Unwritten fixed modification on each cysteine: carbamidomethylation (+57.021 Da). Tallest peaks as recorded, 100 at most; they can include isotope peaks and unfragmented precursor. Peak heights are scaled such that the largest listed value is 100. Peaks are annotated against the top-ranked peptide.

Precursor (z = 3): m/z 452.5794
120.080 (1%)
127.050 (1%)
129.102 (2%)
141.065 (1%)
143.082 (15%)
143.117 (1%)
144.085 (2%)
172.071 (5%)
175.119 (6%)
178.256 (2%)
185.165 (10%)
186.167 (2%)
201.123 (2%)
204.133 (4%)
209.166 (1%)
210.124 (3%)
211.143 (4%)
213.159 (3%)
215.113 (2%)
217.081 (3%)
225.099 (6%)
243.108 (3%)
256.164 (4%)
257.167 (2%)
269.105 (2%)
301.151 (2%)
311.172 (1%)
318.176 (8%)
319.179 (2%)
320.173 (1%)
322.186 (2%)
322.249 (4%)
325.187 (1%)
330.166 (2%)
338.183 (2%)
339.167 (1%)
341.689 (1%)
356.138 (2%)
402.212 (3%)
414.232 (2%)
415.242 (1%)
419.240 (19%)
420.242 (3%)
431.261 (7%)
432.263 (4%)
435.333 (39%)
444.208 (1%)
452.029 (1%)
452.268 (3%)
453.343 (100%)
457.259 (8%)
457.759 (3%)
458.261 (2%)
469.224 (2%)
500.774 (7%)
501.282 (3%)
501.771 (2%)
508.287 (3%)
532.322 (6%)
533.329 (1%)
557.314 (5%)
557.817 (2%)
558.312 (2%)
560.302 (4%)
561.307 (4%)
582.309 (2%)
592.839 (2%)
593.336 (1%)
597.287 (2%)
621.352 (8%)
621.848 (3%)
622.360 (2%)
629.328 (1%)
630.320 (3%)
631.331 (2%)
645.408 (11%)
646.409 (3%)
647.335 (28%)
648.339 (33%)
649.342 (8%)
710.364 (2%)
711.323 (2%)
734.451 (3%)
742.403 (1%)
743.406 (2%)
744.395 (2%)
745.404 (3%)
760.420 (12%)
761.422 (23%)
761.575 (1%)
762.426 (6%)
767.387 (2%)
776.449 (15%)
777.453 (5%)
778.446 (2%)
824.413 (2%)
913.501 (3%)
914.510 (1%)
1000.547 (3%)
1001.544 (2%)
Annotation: 175.119 [y1 +R], 322.186 [y2 +F], 419.240 [y3 +P], 210.124 [y3^2+], 532.322 [y4 +L], 645.408 [y5 +L], 776.449 [y6 +M], 913.501 [y7 +H], 457.259 [y7^2+], 1000.547 [y8 +S], 500.774 [y8^2+], 557.314 [y9^2+ +I], 592.839 [y10^2+ +A], 621.352 [y11^2+ +G], 172.071 [b3 +GGG], 243.108 [b4 +A], 711.323 [b8], 824.413 [b9 +L], 402.212 [y3-NH3], 225.099 [b4-H2O], 338.183 [b5-H2O], 582.309 [b12-H2O^2+], 215.113 [a4], 356.138 [internal SHM], 469.224 [internal ISHM], 120.080 [immonium F], 420.242 [y3 M+1], 457.759 [y7^2+ M+1], 458.261 [y7^2+ M+2], 533.329 [y4 M+1], 557.817 [y9^2+ M+1], 593.336 [y10^2+ M+1], 621.848 [y11^2+ M+1], 646.409 [y5 M+1], 777.453 [y6 M+1], 914.510 [y7 M+1], 1001.544 [y8 M+1]
Suggested sequence: GGGAISHMLLPFR (0.99)
Molecular formula: C61H98N18O15S
Theoretical neutral mass: 1354.7180 Da
Error: -1.2 ppm
Source protein: Epimerase family protein SDR39U1 (Sdr39u1, Q5M8N4)
Residues: 164-176
Organism: Mus musculus
Residues the ladder does not order: none

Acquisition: Derived from Mus musculus. Sample conditions: material: kidney; time: adult; extract: 80S ribosome (monosome) proteins. Digestion was done with trypsin. Acquisition: HCD on Orbitrap Fusion Lumos.